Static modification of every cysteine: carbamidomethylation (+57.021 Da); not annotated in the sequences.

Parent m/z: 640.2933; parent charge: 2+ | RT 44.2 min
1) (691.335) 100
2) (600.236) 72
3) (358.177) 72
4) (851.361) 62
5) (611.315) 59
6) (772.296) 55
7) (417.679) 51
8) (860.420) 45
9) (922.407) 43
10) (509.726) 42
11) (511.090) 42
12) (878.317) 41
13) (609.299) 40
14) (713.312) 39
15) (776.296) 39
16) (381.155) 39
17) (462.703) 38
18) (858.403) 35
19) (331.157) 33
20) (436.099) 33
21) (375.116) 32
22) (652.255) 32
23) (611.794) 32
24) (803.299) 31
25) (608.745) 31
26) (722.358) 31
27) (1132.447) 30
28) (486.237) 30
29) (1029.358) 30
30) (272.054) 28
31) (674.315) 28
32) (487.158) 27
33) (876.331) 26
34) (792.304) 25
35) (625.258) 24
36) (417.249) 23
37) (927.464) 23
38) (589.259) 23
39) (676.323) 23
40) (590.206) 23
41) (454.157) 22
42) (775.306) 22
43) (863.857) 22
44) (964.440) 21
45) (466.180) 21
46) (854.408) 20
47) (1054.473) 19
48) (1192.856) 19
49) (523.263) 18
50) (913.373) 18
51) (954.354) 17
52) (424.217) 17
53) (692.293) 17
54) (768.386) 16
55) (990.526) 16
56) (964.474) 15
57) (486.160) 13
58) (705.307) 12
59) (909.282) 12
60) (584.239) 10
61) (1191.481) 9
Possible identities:
1) [-17.0265]-QFVACQM[+15.9949]TPAK (confidence 0.90)
Mods: cyclisation to pyroglutamate on the N-terminus and oxidation on M7
Molecular formula: C55H86N14O17S2
Theoretical neutral mass: 1278.5737 Da
Precursor mass error: -1.3 ppm
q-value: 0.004
Protein: DNA topoisomerase 1 (topA, P06612)
Residues: 397-407
Species: Escherichia coli
Neutral mass: 1278.572 Da
Residues the ladder does not order: Q1-V3, Q6-K11
Fragment assignments:
* 358.177 = b3
* 417.679 = y7-17(2+)
* 674.315 = y6-17
* 691.335 = y6
* 851.361 = y7
* 922.407 = y8

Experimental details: The sample material stems from Escherichia coli. Sample conditions: run type: fraction series; extract: tryptic digest, SCX StageTip fractionation; fraction: SCX fraction 2. Proteolysis was carried out with trypsin. The mass spectrometer was timsTOF Pro.